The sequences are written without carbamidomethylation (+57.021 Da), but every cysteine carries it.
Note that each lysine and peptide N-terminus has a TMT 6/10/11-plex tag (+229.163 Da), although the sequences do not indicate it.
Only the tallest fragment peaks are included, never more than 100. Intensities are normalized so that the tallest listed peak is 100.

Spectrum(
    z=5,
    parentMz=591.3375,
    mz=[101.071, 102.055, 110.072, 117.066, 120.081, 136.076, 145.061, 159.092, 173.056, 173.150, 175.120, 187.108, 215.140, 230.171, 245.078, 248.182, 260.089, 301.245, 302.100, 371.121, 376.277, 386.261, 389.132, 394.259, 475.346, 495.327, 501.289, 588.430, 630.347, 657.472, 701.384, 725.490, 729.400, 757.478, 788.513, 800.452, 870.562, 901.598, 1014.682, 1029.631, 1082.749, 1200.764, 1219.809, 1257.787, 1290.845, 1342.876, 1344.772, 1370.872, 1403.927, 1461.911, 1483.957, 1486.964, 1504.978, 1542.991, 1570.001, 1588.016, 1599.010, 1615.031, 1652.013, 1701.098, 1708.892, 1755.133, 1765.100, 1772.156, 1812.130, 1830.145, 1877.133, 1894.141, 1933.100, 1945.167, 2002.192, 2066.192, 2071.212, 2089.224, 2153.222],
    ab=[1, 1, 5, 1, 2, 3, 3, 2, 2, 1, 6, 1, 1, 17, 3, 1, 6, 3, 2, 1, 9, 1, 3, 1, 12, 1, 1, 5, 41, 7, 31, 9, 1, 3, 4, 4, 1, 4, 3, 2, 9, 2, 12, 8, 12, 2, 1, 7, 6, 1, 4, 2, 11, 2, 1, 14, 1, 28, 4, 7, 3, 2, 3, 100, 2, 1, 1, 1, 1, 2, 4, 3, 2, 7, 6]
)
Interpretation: VWDAVSGDELM[+15.9949]TLAHKHIVK, probability 99%
Elemental formula: C125[13C]12H221N30[15N]3O36S | Mass error: -0.0 ppm | Explained intensity: 53% | Neutral mass: 2951.651 Da | Residues the ladder does not order: V1-D3, G7-D8
Fragment annotation:
ion	m/z
b3	630.35
b4	701.38
tag ion	230.17
y10-CH4SO	1588.02
y6	1219.81
y7	1290.85
y2	475.35
y9	1504.98
y1	376.28
y5	1082.75
y4	725.49
y15-CH4SO	2089.22
y11-CH4SO	1701.10
y8	1403.93
y15	2153.22
int(SGD)	260.09
y3	588.43
Imm-H	110.07
y10	1652.01
b5	800.45
y14-CH4SO	2002.19
y11	1765.10
a1	301.25
y14	2066.19
int(SGDE)	389.13
int(GDE)	302.10
y13-CH4SO	1945.17
y9-H2O	1486.96
Imm-W	159.09
y12-CH4SO	1830.15
Imm-E	102.06
y12	1894.14

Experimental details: The sample originates from Homo sapiens. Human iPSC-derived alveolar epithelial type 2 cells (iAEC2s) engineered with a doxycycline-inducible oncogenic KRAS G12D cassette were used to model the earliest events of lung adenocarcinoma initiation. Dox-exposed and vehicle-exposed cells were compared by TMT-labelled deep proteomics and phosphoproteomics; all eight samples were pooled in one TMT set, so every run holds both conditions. Recorded for this sample: strain: iPSC line with NKX2-1 GFP and SFTPC tdTomato reporters; material: iPSC-derived alveolar epithelial type 2 cells; genotype: doxycycline-inducible KRAS G12D in AAVS1; extract: whole proteome; tmt mix: doxycycline vs vehicle. Digestion enzyme: trypsin. The instrument used was Q Exactive HF-X. Multiply charged fragments may be listed at their singly charged m/z, since the data were charge-deconvoluted.